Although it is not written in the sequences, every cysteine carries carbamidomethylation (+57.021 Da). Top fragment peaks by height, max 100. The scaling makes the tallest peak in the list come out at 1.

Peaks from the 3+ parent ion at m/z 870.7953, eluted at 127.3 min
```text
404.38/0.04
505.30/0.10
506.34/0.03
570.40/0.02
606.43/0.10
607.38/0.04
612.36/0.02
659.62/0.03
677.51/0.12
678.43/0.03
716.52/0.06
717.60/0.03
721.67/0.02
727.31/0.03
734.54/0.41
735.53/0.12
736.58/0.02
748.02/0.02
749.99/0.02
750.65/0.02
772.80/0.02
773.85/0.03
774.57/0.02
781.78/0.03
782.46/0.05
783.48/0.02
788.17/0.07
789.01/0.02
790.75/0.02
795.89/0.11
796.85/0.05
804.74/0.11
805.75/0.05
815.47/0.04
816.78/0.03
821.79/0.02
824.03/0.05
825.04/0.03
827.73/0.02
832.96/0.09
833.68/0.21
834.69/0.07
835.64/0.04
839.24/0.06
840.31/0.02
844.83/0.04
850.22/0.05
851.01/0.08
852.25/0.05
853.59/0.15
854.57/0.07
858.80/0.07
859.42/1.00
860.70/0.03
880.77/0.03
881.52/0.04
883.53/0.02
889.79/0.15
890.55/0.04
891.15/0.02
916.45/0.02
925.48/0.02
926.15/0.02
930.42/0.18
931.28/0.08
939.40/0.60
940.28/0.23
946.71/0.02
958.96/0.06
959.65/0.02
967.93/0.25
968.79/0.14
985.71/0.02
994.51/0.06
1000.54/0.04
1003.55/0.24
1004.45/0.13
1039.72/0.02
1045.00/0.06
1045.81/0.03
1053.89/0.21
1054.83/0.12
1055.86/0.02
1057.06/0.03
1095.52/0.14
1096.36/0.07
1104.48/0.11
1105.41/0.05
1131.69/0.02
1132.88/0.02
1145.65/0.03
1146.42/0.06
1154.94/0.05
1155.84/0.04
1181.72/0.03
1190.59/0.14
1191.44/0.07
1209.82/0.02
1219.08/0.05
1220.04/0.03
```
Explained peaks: no ion series assigned
Top candidate: unidentified
Measured neutral mass: 2609.364 Da

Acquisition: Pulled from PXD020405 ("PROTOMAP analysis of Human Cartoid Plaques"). The sample was sourced from Homo sapiens. Sample conditions: material: carotid atherosclerotic plaque tissue; clinical group: carotid atherosclerosis; method: SDS-PAGE in-gel tryptic digest, label-free LC-MS/MS; fraction: gel band 160701145910. The protease used was trypsin. The experiment used CID for fragmentation. MS2 resolution: low (0.5 m/z tolerance).